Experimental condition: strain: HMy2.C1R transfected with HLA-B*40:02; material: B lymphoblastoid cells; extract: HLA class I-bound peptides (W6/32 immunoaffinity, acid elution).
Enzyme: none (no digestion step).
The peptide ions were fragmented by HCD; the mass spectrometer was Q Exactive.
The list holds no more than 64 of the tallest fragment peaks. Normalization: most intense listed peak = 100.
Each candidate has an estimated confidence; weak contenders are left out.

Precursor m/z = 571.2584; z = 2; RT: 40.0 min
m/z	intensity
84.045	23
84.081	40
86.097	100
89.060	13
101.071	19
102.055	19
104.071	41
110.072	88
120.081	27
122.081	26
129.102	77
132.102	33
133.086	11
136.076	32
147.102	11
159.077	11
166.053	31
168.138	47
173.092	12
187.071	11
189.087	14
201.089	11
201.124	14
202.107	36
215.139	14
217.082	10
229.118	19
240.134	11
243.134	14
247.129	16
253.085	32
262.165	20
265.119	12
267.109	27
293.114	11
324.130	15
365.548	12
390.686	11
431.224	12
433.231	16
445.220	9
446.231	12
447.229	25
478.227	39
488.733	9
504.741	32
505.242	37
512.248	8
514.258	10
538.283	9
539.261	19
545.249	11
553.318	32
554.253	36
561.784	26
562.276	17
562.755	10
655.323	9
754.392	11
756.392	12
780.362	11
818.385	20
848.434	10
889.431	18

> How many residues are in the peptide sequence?
Number of residues: 9.

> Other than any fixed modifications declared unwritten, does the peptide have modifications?
The answer is yes: oxidation on M9.

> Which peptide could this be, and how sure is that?
GEHYRFVSM[+15.9949]
Confidence in the match: 0.99

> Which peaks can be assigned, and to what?
84.05 imm. E-H2O, 102.06 imm. E, 110.07 imm. H, 120.08 imm. F, 136.08 imm. Y, 159.08 a2, 166.05 y1, 187.07 b2, 189.09 y2-CH4SO, 253.09 y2, 324.13 b3, 445.22 b7(2+), 446.23 y7-CH4SO(2+), 478.23 y7(2+), 488.73 b8(2+), 539.26 precursor-CH4SO(2+), 655.32 y5, 754.39 y6-CH4SO, 818.39 y6, 889.43 b7

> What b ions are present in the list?
b2, b3, b7 and b8.